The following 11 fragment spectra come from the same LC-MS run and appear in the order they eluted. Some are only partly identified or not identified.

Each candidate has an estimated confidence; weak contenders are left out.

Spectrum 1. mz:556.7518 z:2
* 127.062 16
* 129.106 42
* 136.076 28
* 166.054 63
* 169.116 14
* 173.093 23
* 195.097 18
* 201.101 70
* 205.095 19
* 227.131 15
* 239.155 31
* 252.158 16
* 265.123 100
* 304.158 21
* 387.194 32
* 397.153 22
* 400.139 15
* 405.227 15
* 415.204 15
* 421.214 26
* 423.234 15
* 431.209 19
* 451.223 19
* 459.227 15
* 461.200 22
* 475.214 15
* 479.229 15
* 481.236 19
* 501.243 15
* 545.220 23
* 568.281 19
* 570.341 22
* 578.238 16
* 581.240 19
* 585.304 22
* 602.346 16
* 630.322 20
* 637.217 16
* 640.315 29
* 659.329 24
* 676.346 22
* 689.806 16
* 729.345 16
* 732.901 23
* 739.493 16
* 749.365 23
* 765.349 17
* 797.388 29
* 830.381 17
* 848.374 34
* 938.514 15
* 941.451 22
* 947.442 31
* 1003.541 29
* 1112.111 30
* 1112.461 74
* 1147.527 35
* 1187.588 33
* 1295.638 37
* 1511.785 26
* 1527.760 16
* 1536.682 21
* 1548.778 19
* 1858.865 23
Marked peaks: 166.054 = y1 | 173.093 = a2 | 265.123 = y2 | 421.214 = y4 | 545.220 = b5 | 568.281 = y5 | 830.381 = b8-H2O | 848.374 = b8 | 947.442 = b9
Best match: AESEQFGVVM[+15.9949]
Est. probability: 0.90
Chemical formula: C47H73N11O18S
Calculated monoisotopic mass: 1111.4856 Da
Error: +3.1 ppm
Bond coverage: 4 of 9
Protein's organism: Homo sapiens
Measured neutral mass: 1111.489 Da

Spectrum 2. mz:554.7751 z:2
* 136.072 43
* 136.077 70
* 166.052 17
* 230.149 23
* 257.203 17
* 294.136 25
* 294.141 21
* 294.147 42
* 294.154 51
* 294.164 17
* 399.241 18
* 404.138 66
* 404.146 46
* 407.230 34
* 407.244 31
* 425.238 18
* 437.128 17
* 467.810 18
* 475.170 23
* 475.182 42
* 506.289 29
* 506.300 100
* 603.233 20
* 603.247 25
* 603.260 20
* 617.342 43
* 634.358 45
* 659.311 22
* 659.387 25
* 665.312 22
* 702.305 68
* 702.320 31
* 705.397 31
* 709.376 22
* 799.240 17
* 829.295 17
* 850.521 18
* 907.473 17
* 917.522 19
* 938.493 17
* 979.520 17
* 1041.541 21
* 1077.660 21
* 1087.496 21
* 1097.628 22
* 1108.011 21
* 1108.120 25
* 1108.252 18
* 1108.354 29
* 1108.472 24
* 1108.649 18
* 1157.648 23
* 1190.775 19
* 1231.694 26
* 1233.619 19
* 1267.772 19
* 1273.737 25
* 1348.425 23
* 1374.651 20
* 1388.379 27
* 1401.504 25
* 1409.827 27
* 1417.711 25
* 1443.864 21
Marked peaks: 136.077 = immonium Y | 166.052 = y1 | 230.149 = y2-CH4SO | 294.147 = y2 | 404.146 = b3 | 407.230 = y3 | 475.182 = b4 | 506.300 = y4 | 603.247 = b5 | 617.342 = y5-NH3 | 634.358 = y5 | 702.305 = b6 | 705.397 = y6
Best match: [-17.0265]-QEYAQVIKM[+15.9949]
Est. probability: 0.99
Chemical formula: C49H77N11O16S
Calculated monoisotopic mass: 1107.5270 Da
Error: +7.8 ppm
Bond coverage: 6 of 8
Measured neutral mass: 1107.536 Da

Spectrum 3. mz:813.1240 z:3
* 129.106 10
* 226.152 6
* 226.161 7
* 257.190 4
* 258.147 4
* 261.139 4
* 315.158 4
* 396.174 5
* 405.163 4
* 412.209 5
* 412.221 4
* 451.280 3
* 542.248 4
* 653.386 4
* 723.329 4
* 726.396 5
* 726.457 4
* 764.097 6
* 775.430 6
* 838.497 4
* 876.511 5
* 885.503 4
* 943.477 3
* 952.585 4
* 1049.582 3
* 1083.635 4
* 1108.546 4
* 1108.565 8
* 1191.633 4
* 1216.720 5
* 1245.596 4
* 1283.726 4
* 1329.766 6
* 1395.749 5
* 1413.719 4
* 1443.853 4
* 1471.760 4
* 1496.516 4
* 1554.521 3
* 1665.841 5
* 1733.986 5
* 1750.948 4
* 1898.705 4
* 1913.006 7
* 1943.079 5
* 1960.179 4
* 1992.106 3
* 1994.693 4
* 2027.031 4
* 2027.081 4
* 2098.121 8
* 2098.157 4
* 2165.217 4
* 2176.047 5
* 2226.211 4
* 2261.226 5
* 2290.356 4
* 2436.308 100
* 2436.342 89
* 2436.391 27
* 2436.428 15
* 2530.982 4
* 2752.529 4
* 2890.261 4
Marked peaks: 653.386 = b6 | 775.430 = y20(3+) | 943.477 = y8-H2O | 1108.546 = y9 | 1245.596 = y10 | 1733.986 = b15
Best match: LPKADKKAVIQHFQEKVESLE
Est. probability: 0.60
Measured neutral mass: 2436.350 Da

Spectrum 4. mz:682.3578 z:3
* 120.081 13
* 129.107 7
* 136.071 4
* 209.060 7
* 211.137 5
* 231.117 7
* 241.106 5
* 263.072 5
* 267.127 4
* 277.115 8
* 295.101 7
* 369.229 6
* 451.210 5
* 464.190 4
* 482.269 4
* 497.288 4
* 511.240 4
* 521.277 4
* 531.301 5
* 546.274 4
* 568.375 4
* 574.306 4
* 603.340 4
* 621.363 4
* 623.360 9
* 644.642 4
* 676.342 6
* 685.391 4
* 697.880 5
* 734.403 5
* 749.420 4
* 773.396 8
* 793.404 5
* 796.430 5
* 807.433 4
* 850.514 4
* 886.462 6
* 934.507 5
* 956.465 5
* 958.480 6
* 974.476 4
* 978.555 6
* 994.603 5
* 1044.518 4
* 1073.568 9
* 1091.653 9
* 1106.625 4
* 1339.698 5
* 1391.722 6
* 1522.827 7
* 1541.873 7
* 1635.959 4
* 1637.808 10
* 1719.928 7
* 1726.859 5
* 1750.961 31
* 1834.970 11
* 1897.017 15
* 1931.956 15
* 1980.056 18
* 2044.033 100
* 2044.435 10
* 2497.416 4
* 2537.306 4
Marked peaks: 120.081 = immonium F | 295.101 = y2 | 482.269 = b8(2+) | 676.342 = precursor-H2O(3+) | 734.403 = b6 | 1091.653 = b9 | 1635.959 = b14 | 1750.961 = b15 | 1931.956 = y16
Best match: LPGFYRKTKLVGFQDM[+15.9949]E
Est. probability: 0.90
Chemical formula: C94H145N23O26S
Calculated monoisotopic mass: 2044.0452 Da
Error: +3.1 ppm
Bond coverage: 6 of 16
Protein's organism: Homo sapiens
Measured neutral mass: 2044.052 Da

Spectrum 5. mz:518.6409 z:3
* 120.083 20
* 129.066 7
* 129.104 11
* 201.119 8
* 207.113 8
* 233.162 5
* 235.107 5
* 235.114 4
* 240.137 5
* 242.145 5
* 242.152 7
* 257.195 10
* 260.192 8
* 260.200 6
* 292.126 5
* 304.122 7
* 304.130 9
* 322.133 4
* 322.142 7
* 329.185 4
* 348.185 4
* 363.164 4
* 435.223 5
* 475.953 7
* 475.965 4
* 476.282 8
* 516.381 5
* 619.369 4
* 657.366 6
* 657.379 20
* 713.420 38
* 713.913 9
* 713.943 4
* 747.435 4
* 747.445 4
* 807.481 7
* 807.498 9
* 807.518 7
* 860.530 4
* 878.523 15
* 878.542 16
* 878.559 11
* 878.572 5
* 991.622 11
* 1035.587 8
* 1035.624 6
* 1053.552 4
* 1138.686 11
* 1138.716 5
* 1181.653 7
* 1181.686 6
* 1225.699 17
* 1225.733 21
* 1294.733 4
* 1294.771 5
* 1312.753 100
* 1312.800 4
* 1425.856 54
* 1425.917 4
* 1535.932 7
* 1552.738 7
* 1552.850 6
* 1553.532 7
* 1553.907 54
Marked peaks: 120.083 = immonium F | 129.066 = b2 | 207.113 = internal SF-CO | 235.107 = internal SF | 242.152 = b3 | 260.200 = y2 | 304.130 = internal SSF-H2O | 322.142 = internal SSF | 329.185 = b4 | 363.164 = internal AYQ | 435.223 = internal ISSF | 475.953 = y12(3+) | 516.381 = y4 | 713.420 = y12(2+) | 807.518 = y6 | 878.542 = y7 | 991.622 = y8 | 1138.686 = y9 | 1225.733 = y10 | 1294.733 = b12 | 1312.753 = y11 | 1425.856 = y12 | 1553.907 = precursor
Best match: GAISSFIAYQKKKL
Est. probability: 0.99
Chemical formula: C73H120N18O19
Calculated monoisotopic mass: 1552.8977 Da
Error: +2.0 ppm
Bond coverage: 9 of 13
Protein's organism: Homo sapiens
Measured neutral mass: 1552.901 Da

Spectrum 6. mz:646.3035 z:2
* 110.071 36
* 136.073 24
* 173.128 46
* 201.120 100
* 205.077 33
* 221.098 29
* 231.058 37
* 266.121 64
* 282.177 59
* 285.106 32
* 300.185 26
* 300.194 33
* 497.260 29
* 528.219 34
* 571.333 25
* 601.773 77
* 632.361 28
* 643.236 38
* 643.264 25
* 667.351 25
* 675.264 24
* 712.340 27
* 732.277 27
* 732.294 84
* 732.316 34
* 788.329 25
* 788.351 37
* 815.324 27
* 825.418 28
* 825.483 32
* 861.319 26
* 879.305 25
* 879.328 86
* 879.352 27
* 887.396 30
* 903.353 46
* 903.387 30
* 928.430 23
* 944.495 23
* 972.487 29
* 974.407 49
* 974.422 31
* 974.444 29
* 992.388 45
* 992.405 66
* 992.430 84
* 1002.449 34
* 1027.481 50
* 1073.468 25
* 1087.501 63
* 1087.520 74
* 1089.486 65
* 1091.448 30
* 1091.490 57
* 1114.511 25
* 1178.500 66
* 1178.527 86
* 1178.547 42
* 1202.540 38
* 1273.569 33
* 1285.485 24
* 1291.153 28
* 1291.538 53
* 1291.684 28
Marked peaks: 110.071 = immonium H | 173.128 = a2 | 201.120 = b2 | 205.077 = y2 | 282.177 = b3-H2O | 300.194 = b3 | 528.219 = internal HQFD | 601.773 = b10(2+) | 732.294 = y6 | 815.324 = y7-CH4SO | 825.418 = b7 | 861.319 = y7-H2O | 879.328 = y7 | 944.495 = a8 | 972.487 = b8 | 974.407 = y8-H2O | 992.405 = y8 | 1027.481 = y9-CH4SO | 1073.468 = y9-H2O | 1087.520 = b9 | 1091.490 = y9 | 1114.511 = y10-CH4SO | 1178.527 = y10 | 1202.540 = b10
Best match: ISVLM[+15.9949]HQFDDA
Est. probability: 0.99
Chemical formula: C56H86N14O19S
Calculated monoisotopic mass: 1290.5914 Da
Error: +0.8 ppm
Bond coverage: 9 of 10
Protein's organism: Homo sapiens
Measured neutral mass: 1290.592 Da

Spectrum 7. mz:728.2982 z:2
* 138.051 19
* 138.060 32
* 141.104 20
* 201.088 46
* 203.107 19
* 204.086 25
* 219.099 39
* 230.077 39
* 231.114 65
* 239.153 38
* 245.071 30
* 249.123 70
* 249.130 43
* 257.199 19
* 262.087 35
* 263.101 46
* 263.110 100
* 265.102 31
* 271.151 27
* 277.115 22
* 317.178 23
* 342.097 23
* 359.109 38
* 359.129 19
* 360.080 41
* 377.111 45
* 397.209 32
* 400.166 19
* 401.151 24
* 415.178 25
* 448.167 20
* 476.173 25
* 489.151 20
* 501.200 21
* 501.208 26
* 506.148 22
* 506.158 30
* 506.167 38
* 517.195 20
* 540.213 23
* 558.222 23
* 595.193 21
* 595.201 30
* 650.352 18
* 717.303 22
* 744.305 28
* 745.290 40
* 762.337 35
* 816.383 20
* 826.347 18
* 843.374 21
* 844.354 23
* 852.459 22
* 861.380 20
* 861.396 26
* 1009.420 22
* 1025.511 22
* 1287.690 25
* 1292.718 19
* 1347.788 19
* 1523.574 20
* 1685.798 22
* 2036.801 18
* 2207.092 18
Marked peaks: 201.088 = y2-H2O | 219.099 = y2 | 249.123 = a2 | 277.115 = b2 | 377.111 = internal M[+15.9949]ND | 448.167 = y4 | 501.208 = b5-H2O | 506.158 = internal M[+15.9949]NDE | 558.222 = b6-H2O | 595.201 = y5 | 744.305 = b7-H2O | 745.290 = b7-NH3 | 843.374 = b8-H2O | 844.354 = b8-NH3 | 861.396 = b8
Best match: EFANGGWVM[+15.9949]NDEA
Est. probability: 0.90
Chemical formula: C62H86N16O23S
Calculated monoisotopic mass: 1454.5772 Da
Error: +3.2 ppm
Bond coverage: 4 of 12
Protein's organism: Homo sapiens
Measured neutral mass: 1454.582 Da

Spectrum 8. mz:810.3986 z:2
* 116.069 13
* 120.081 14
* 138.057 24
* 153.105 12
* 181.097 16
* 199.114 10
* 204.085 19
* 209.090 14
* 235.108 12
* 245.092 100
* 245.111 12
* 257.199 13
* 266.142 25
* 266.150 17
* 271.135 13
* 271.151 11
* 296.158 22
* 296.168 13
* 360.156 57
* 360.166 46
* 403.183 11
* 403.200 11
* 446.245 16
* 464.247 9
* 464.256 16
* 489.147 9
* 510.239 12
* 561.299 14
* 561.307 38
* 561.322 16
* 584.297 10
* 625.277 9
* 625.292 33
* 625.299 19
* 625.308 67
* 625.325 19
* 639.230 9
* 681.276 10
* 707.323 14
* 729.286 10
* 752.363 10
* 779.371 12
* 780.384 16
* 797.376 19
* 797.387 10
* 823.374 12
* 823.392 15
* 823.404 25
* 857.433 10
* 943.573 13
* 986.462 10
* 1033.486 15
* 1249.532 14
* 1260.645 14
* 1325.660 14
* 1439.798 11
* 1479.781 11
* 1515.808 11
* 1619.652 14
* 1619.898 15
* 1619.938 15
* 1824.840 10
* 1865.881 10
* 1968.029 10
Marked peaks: 116.069 = y1 | 153.105 = b2-H2O | 296.158 = y3-CH4SO | 360.156 = y3 | 464.247 = y5-CH4SO | 561.299 = y6-CH4SO | 625.299 = y6 | 779.371 = b7-H2O | 797.387 = b7 | 823.404 = y8 | 986.462 = y9 | 1260.645 = b12
Best match: VAVNSYYPTPPAPM[+15.9949]P
Est. probability: 0.90
Chemical formula: C75H110N16O22S
Calculated monoisotopic mass: 1618.7701 Da
Error: +7.7 ppm
Bond coverage: 5 of 14
Protein's organism: Homo sapiens
Measured neutral mass: 1618.783 Da

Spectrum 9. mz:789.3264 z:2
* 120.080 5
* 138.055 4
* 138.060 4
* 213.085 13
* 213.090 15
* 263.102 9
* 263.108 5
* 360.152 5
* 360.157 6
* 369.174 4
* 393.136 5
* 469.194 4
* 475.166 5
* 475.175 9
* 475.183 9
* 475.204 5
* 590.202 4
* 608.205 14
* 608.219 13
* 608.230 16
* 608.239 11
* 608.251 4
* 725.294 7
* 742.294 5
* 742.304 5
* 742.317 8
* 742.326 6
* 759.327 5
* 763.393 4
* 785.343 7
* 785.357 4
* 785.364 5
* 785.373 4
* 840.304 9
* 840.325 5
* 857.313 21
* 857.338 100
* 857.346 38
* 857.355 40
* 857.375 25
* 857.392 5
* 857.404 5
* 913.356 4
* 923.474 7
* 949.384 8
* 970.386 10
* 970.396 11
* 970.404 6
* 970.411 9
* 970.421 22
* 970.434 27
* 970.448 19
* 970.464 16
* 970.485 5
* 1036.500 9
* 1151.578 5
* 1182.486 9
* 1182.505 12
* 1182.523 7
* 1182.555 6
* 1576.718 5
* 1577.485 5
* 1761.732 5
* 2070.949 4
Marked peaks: 120.080 = immonium F | 590.202 = y5-H2O | 608.219 = y5 | 725.294 = b6-NH3 | 742.317 = b6 | 840.325 = b7-NH3 | 857.346 = b7 | 970.421 = b8 | 1182.505 = b10
Best match: RGYSYDDIPDFDD
Est. probability: 0.90
Chemical formula: C69H92N16O27
Calculated monoisotopic mass: 1576.6318 Da
Error: +4.1 ppm
Bond coverage: 4 of 12
Protein's organism: Homo sapiens
Measured neutral mass: 1576.638 Da

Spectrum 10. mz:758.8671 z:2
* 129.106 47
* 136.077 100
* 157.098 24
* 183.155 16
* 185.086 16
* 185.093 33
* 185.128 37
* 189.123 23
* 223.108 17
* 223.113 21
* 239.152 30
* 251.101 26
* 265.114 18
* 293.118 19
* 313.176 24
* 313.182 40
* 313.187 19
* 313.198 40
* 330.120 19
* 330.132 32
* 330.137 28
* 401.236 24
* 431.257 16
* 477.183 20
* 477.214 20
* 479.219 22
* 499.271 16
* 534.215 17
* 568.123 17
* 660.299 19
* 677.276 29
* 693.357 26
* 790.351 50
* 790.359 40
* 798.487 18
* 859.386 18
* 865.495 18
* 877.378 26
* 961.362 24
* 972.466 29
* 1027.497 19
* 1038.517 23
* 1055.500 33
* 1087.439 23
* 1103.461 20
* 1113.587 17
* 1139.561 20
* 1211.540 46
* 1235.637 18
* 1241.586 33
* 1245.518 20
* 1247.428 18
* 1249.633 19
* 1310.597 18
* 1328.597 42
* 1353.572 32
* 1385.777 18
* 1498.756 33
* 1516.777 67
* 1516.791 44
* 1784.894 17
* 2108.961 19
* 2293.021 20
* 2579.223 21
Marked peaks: 136.077 = immonium Y | 189.123 = y2 | 479.219 = b4 | 1038.517 = y10 | 1055.500 = b9 | 1139.561 = y11 | 1241.586 = b11 | 1310.597 = b12-H2O | 1328.597 = b12
Best match: VDYTTAKEFADSLG
Est. probability: 0.90
Chemical formula: C67H101N15O25
Calculated monoisotopic mass: 1515.7093 Da
Error: +6.8 ppm
Bond coverage: 5 of 13
Protein's organism: Homo sapiens
Measured neutral mass: 1515.720 Da

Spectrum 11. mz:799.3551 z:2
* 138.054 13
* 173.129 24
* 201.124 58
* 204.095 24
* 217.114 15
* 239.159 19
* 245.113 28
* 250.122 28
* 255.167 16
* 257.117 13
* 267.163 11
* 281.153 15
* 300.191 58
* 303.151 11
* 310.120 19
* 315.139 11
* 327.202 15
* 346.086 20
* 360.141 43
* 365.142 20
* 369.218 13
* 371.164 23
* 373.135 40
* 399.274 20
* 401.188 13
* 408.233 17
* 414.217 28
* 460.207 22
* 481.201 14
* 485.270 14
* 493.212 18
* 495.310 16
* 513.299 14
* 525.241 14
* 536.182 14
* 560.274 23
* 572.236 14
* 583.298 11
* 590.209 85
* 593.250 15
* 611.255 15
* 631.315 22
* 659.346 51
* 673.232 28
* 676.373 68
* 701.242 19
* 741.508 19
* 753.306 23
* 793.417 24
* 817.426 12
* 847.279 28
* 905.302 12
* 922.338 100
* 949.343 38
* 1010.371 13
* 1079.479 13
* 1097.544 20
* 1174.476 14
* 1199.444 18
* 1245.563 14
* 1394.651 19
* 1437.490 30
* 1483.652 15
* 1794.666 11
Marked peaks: 173.129 = a2 | 201.124 = b2 | 204.095 = y2 | 300.191 = b3 | 346.086 = internal DDD | 373.135 = internal DEQ | 513.299 = b5 | 590.209 = internal PFDDD | 659.346 = b6-NH3 | 676.373 = b6 | 905.302 = y8-NH3 | 922.338 = y8 | 1199.444 = y10
Best match: SLVVNYPFDDDEQG
Est. probability: 0.90
Chemical formula: C70H100N16O27
Calculated monoisotopic mass: 1596.6944 Da
Error: +0.8 ppm
Bond coverage: 6 of 13
Protein's organism: Homo sapiens
Measured neutral mass: 1596.696 Da

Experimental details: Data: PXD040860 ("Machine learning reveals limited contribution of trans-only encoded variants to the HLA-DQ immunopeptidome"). The sample material stems from Homo sapiens. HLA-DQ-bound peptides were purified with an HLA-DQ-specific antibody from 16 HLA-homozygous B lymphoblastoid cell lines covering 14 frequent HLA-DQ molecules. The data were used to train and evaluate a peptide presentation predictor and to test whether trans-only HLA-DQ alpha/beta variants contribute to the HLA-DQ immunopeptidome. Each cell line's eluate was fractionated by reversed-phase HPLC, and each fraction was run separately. The sample: run type: fraction series; strain: IHW09084; material: HLA-homozygous B lymphoblastoid cells; medium: RPMI with 15% fetal bovine serum and sodium pyruvate; extract: HLA-DQ-bound peptides (SPVL3 antibody affinity eluate); fraction: RP-HPLC fraction 22. Protease digestion: not performed. Acquisition instrument: TripleTOF 5600.